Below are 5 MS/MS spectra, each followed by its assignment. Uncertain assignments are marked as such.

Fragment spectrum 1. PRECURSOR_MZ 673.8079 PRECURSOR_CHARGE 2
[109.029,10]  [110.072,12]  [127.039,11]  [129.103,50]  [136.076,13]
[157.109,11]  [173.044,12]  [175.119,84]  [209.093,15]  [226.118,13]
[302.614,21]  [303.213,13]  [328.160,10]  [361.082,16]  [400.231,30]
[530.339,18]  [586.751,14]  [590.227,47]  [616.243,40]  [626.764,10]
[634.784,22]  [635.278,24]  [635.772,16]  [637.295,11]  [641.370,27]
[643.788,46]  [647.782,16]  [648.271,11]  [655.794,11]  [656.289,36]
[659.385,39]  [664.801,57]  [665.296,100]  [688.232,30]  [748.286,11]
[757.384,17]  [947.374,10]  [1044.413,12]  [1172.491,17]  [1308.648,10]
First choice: NKYEDEINKR + a potassium ion in place of a proton (+37.956 Da) (site open) (about even)
Peak identities:
ion	m/z
immonium Y	136.08
y(1)-18	157.11
y(1)	175.12
b(2)-17	226.12
y(2)	303.21
y(3)-17	400.23
y(4)	530.34
b(9)^2	586.75
y(5)-18	641.37
y(5)	659.39
precursor-18^2	664.80
precursor-17^2	665.30
b(5)	688.23
y(6)-17	757.38
b(8)	1044.41
b(9)	1172.49

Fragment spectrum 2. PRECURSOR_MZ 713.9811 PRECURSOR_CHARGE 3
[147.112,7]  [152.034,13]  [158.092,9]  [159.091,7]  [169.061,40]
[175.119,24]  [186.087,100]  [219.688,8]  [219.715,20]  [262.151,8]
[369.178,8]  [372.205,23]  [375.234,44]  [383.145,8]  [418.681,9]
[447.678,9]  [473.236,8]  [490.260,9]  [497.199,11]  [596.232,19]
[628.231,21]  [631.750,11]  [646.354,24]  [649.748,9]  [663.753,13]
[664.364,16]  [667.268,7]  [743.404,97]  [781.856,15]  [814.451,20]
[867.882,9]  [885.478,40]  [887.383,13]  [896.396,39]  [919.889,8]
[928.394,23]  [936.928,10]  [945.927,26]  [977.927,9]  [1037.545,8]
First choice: GQVGGDVNVEM(+15.99)DAAPGVDLSR and a calcium ion in place of two protons (+37.947 Da), position not fixed by the fragments (highly likely)
Peak identities:
ion	m/z
a(2)	158.09
b(2)-17	169.06
y(1)	175.12
b(2)	186.09
y(2)	262.15
PGVD internal	369.18
y(7)^2	372.21
y(3)	375.23
y(4)-17	473.24
y(4)	490.26
b(6)-17	497.20
y(6)	646.35
y(7)	743.40
y(9)	885.48
y(18)-64^2	896.40
y(18)^2	928.39
y(19)-64^2	945.93
y(19)^2	977.93

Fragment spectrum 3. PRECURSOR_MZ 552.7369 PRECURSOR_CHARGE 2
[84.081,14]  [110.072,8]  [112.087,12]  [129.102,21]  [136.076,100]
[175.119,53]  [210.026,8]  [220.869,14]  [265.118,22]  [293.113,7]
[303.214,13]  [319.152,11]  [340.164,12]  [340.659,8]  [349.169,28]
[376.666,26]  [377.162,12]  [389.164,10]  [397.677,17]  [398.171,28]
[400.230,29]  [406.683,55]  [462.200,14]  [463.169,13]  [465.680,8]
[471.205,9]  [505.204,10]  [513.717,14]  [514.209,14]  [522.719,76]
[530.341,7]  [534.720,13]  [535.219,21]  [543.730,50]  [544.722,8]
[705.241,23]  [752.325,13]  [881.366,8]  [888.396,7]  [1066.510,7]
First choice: YEDEINKR and a calcium ion in place of two protons (+37.947 Da), position not fixed by the fragments (highly likely)
Peak identities:
ion	m/z
immonium K-17	84.08
immonium R-17	112.09
immonium Y	136.08
y(1)	175.12
a(2)	265.12
b(2)	293.11
y(2)	303.21
y(6)-18^2	397.68
y(6)-17^2	398.17
y(3)-17	400.23
y(6)^2	406.68
y(7)-18^2	462.20
b(7)^2	465.68
y(7)^2	471.21
y(4)	530.34
precursor-18^2	543.73

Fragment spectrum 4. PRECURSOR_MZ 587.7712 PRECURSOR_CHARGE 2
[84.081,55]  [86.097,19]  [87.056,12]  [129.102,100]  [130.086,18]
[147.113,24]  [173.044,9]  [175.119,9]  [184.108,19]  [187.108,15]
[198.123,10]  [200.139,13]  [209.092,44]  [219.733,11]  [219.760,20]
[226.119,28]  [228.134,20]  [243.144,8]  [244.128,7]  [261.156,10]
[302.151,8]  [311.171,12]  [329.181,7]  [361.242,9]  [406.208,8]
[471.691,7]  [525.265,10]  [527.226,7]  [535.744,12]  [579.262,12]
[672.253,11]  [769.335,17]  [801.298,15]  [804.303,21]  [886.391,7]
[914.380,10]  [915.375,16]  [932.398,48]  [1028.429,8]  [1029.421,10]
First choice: NKYEDEINK + a sodium ion in place of a proton (+21.982 Da) (site open) (highly likely)
Peak identities:
ion	m/z
immonium K-17	84.08
immonium L/I	86.10
a(1)	87.06
y(1)-18	129.10
y(1)-17	130.09
y(1)	147.11
b(2)-17	226.12
b(2)	243.14
y(2)-17	244.13
y(2)	261.16
b(3)	406.21
y(4)	525.27
precursor-17^2	579.26
y(6)	769.34
b(6)	801.30
a(7)	886.39
b(7)	914.38
y(7)-17	915.38
y(7)	932.40
b(8)	1028.43

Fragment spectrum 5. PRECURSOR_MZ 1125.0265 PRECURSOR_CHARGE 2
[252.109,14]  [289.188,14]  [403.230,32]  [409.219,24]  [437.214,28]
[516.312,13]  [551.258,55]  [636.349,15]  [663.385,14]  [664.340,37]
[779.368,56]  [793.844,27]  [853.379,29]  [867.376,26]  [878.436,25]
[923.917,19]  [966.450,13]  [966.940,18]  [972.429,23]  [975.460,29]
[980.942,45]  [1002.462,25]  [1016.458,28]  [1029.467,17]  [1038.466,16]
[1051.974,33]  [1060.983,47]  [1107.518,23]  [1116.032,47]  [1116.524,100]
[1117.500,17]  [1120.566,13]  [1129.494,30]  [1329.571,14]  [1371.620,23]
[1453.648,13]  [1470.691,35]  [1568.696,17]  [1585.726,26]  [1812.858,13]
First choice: no peptide assigned

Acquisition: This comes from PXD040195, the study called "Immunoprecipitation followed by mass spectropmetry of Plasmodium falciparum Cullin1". Organism of origin: Plasmodium falciparum 3D7. Sample details: material: parasite lysate (asexual erythrocytic stages); genotype: PfCullin-1 GFP knock-in; treatment: GFP-Trap immunoprecipitation; time: asynchronous culture; medium: RPMI 1640-albumax with human erythrocytes; extract: GFP-Trap eluate, in-gel tryptic digest. The proteins were cleaved with trypsin. The spectra come from Q Exactive HF, and fragmentation was by HCD.